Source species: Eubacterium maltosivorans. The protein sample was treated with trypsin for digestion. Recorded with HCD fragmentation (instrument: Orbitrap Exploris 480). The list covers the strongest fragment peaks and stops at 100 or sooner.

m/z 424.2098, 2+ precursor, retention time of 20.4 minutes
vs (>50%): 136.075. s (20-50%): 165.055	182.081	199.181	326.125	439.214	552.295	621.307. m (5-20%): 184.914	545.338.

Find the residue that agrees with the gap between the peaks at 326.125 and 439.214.
It works out to 113.089, which fits leucine or isoleucine (L/I) (residue mass 113.084).

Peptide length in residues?
It has 7 residues.

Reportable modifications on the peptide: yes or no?
Nope.

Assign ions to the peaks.
immonium Y at 136.08; y1 at 182.08; b3 at 326.13; b4 at 439.21; b5 at 552.30

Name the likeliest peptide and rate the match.
MGHLLNY
ID confidence: near certain
Close rivals: none

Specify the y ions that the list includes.
y1.

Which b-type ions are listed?
b3, b4 and b5.